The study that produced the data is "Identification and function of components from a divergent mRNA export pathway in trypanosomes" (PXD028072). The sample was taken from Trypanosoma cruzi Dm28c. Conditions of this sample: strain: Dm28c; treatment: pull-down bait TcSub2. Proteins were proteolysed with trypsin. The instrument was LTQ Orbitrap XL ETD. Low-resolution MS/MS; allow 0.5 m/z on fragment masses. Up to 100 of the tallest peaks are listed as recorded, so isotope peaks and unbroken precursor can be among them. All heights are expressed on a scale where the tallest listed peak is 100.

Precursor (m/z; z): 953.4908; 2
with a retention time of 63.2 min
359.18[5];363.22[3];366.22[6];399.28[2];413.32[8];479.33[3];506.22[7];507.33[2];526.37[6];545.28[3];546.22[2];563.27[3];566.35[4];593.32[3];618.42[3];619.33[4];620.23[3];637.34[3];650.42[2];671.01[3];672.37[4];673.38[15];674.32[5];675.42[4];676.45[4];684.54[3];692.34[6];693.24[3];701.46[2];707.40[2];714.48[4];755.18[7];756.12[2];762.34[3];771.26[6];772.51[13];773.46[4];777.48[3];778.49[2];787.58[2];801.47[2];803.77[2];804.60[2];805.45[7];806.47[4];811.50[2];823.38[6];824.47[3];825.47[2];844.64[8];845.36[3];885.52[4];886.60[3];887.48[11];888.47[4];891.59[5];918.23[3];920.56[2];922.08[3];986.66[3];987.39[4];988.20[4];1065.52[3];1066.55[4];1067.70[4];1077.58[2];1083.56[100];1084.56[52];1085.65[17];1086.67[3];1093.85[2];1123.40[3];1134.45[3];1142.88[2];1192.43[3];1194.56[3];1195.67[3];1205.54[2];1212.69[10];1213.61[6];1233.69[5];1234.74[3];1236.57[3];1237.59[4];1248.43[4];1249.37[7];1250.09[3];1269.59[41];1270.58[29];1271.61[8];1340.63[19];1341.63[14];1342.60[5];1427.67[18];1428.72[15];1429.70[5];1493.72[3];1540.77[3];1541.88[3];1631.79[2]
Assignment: AFFLSAGEPVDVFIHEK 99%
PTMs: none | Elemental formula: C91H132N20O25 | Calculated monoisotopic mass: 1904.9672 Da | Backbone bonds with an ion: 13 of 16 | Observed mass: 1904.967 Da | Order not shown by the fragments: A1-F2, H15-K17
Labelled peaks:
  366.22 b3
  413.32 y3
  479.33 b4
  526.37 y4
  566.35 b5
  619.33 b6-H2O
  637.34 b6
  673.38 y5
  674.32 y5 M+1
  676.45 b7-H2O
  772.51 y6
  773.46 y6 M+1
  805.45 b8-H2O
  806.47 b8-H2O M+1
  823.38 b8
  824.47 b8 M+1
  844.64 y15++
  887.48 y7
  888.47 y7 M+1
  920.56 b9
  986.66 y8
  1065.52 y9-H2O
  1066.55 y9-NH3
  1083.56 y9
  1084.56 y9 M+1
  1134.45 b11
  1194.56 y10-H2O
  1212.69 y10
  1213.61 y10 M+1
  1233.69 b12
  1234.74 b12 M+1
  1269.59 y11
  1270.58 y11 M+1
  1340.63 y12
  1341.63 y12 M+1
  1427.67 y13
  1428.72 y13 M+1
  1493.72 b14
  1540.77 y14
  1541.88 y14 M+1